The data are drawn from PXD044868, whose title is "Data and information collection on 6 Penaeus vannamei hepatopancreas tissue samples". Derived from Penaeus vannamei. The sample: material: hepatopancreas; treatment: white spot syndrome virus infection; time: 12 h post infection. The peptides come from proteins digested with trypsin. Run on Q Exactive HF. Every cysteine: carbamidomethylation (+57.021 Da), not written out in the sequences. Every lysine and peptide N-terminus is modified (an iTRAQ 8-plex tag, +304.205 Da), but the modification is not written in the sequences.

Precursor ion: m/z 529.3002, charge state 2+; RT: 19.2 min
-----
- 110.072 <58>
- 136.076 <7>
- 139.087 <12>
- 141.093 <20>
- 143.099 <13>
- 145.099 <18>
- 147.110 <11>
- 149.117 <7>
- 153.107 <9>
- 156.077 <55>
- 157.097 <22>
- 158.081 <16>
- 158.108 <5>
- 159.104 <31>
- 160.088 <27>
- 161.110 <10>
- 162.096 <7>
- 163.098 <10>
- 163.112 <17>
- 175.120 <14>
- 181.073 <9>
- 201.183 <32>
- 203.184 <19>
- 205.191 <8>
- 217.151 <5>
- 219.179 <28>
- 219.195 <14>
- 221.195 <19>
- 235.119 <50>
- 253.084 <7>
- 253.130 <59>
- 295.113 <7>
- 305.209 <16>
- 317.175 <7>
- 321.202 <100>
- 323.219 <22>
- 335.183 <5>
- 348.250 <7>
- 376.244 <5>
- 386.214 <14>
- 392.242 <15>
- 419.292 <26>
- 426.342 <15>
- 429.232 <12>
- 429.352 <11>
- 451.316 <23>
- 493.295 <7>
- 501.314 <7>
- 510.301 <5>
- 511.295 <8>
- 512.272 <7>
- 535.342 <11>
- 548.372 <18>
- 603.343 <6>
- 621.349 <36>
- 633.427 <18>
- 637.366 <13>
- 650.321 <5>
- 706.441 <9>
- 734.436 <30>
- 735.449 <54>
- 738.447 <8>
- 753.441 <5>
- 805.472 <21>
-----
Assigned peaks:
- 110.072: immonium H
- 156.077: y1
- 235.119: y2-H2O
- 253.130: y2
- 392.242: b1
- 493.295: b2
- 603.343: b3-H2O
- 621.349: b3
- 706.441: a4
- 734.436: b4
- 805.472: b5
ID: STQLAPH
ID confidence: firm, 98%
Modifications: only the fixed ones; Calculated monoisotopic mass: 1056.5871 Da; Share of listed intensity explained: 30%; Cleavages seen: 6 of 6; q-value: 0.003; Observed mass: 1056.586 Da; Termini: one end was not made by the enzyme; Order taken from the database: none